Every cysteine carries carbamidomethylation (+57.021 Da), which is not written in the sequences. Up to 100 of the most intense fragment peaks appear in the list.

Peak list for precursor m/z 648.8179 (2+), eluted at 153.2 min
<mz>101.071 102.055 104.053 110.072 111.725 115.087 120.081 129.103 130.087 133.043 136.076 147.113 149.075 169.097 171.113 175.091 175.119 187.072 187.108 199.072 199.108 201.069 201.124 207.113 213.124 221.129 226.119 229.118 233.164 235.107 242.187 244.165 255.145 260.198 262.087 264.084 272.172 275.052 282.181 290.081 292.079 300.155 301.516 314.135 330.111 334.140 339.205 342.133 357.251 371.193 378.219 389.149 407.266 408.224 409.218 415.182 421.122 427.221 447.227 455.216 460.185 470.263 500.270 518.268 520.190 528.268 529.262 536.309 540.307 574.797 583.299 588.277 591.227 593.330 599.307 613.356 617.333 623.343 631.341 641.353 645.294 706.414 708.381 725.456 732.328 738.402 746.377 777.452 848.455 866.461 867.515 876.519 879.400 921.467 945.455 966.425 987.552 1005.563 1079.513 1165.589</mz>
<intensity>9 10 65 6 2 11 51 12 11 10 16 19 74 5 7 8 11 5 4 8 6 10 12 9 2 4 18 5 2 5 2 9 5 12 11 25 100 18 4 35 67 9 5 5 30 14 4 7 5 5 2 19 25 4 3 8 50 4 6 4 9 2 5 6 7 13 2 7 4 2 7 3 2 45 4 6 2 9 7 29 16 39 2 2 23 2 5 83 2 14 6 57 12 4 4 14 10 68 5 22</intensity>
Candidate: MCEVALGEFLK
Certainty: 99%
Chemical formula: C57H93N13O17S2
Calculated mass: 1295.6254 Da
Mass error: -3.2 ppm
Cleavages seen: 10 of 10
Taxon: Gallus gallus
Order not fixed by the main ion series: none
Identified fragments:
m/z 147.11: y1
m/z 260.20: y2
m/z 407.27: y3
m/z 536.31: y4
m/z 593.33: y5
m/z 706.41: y6
m/z 777.45: y7
m/z 876.52: y8
m/z 1005.56: y9
m/z 1165.59: y10
m/z 583.30: y10 2+
m/z 292.08: b2
m/z 421.12: b3
m/z 520.19: b4
m/z 591.23: b5
m/z 129.10: y1-H2O
m/z 130.09: y1-NH3
m/z 242.19: y2-H2O
m/z 987.55: y9-H2O
m/z 264.08: a2
m/z 171.11: VA internal
m/z 187.07: GE internal
m/z 201.12: EV-CO internal
m/z 229.12: EV internal
m/z 262.09: CE-CO internal
m/z 290.08: CE internal
m/z 334.14: GEF internal
m/z 371.19: ALGE internal
m/z 389.15: CEV internal
m/z 447.23: LGEF internal
m/z 460.19: CEVA internal
m/z 102.06: imm E
m/z 104.05: imm M
m/z 120.08: imm F
m/z 133.04: imm C(cam)
Further peaks fit a co-eluting peptide: TPTDILPQISFSGSNDPR, 3+, precursor 648.99. Ions: y1 175.12, b2 199.11, y2 272.17, b3 300.16, b4 415.18, b5 528.27, y5 588.28, b6 641.35, y6 645.29, y7 732.33, b7 738.40, b8 866.46, y8 879.40, y9 966.43, y10 1079.51

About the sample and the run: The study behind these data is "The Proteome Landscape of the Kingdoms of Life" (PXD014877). Sample conditions: organism: Gallus gallus; fraction: high-pH fraction 7. Digest: trypsin. Recorded with HCD fragmentation (instrument: Q Exactive).